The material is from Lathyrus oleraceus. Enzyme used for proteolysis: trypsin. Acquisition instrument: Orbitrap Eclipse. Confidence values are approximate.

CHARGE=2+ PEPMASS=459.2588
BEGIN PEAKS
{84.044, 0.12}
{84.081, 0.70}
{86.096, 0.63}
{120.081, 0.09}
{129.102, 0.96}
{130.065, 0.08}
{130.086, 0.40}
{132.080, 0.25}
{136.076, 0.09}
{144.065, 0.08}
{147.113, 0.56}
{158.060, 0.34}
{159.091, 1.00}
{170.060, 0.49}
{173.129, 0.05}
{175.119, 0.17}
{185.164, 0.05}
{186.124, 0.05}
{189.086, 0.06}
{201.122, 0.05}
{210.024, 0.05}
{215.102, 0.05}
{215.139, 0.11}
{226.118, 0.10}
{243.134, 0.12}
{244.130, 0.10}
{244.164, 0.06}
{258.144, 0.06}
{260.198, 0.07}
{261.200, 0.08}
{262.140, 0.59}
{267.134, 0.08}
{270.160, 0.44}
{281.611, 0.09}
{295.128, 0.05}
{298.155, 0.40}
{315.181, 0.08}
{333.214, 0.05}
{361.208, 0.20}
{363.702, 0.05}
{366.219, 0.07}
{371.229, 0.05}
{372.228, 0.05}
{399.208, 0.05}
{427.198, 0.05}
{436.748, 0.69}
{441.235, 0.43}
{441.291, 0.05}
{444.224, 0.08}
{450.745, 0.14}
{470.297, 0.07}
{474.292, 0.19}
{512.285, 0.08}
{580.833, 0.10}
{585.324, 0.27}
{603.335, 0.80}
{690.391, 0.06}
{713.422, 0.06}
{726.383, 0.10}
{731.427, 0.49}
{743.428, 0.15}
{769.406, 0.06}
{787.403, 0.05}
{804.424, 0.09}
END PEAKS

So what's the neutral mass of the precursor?
Taking the proton mass 1.00728 off the m/z and then multiplying by 2 gives 916.503 Da.

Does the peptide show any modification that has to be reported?
No.

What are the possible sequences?
* WKELVDK, 99%

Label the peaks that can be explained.
imm. W: 159.091
y1-H2O: 129.102
y5: 603.335
imm. K-NH3: 84.081
imm. L/I: 86.096
y2: 262.140
y1: 147.113
y6: 731.427
b2-NH3: 298.155
y1-NH3: 130.086
y5-H2O: 585.324
y3: 361.208
y4: 474.292
prec-NH3 2+: 450.745
int(EL): 243.134
imm. E-H2O: 84.044
int(EL-CO): 215.139
y2-H2O: 244.130
b3: 444.224
b2: 315.181
y6 2+: 366.219
int(KELV): 470.297
y6-H2O: 713.422
int(KE): 258.144
b3-NH3: 427.198
int(KEL): 371.229
int(VD): 215.102

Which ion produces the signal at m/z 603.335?
At m/z 603.335: y5, corresponding to the last 5 residues (ELVDK), charge 1+.